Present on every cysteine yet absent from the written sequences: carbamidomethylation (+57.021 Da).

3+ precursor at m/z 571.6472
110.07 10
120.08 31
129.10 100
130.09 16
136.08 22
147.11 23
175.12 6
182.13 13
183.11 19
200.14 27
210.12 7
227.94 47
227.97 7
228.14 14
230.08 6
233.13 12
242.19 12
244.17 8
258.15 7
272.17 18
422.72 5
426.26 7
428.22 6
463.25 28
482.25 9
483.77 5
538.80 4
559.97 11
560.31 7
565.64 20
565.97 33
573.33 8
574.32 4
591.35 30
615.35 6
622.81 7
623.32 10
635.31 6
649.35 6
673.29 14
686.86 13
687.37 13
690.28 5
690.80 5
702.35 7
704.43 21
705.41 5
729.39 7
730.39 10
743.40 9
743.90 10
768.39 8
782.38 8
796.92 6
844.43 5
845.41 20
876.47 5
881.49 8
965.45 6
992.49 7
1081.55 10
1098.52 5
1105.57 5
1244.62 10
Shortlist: {"QVLKYDDFLKSTQK": 0.99}
Intensity explained: 66%
Bonds covered: 10 of 13
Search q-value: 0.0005
Measured neutral mass: 1711.920 Da
Assignments: 147.11 y1, 463.25 y4, 591.35 y5, 704.43 y6, 426.26 y7++, 483.77 y8++, 1081.55 y9, 1244.62 y10, 622.81 y10++, 686.86 y11++, 743.40 y12++, 228.14 b2, 129.10 y1-H2O, 130.09 y1-NH3, 258.15 y2-NH3, 573.33 y5-H2O, 574.32 y5-NH3, 210.12 b2-H2O, 615.35 b5-NH3, 729.39 b6-H2O, 730.39 b6-NH3, 844.43 b7-H2O, 845.41 b7-NH3, 422.72 b7-H2O++, 992.49 b8-NH3, 1105.57 b9-NH3, 200.14 a2, 565.64 precursor-H2O+++, 565.97 precursor-NH3+++, 242.19 int LK, 120.08 Imm-F, 136.08 Imm-Y, 623.32 y10++ 13C, 743.90 y12++ 13C

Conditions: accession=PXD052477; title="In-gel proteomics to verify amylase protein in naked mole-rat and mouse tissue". Organisms in this study: Mus musculus and Heterocephalus glaber. The protease used was trypsin. Tandem mass spectra were obtained on Orbitrap Exploris 480 by means of HCD fragmentation.